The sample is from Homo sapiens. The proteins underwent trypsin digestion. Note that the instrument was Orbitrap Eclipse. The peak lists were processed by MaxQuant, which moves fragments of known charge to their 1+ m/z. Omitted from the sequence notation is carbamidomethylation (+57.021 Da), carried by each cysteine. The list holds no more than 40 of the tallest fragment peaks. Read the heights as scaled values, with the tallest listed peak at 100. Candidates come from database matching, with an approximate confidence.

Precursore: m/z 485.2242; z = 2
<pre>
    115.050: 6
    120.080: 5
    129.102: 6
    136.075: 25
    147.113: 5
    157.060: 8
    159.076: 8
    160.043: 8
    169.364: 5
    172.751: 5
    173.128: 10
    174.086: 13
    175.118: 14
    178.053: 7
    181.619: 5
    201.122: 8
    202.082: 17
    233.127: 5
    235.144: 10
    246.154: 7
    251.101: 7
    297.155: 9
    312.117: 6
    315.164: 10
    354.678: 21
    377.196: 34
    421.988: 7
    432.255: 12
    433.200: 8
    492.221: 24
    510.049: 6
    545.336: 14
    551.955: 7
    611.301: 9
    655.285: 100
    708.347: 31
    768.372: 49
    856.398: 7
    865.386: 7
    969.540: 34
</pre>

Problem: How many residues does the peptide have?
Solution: It contains 8 residues.

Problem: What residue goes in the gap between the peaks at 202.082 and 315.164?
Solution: Between the peaks lies a gap of 113.082, matching leucine or isoleucine (L/I), for which the residue mass is 113.084.

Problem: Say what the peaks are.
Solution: imm Y (136.08); SL-CO internal (173.13); a2+ (174.09); y1+ (175.12); SL internal (201.12); b2+ (202.08); y2+ (246.15); b3-H2O+ (297.16); b3+ (315.16); y3+ (377.20); y4+ (492.22); y5+ (655.29); y6+ (768.37)

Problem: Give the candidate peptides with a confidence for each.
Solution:
1) NSLYDMAR (prob. 99%)

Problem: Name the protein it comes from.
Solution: RNA-binding protein 4B (RBM4B, Q9BQ04), residues 337 to 344 (other genes whose proteins hold it: 1).

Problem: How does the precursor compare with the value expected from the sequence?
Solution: With a calculated m/z of 485.2266, the error comes to -4.9 ppm.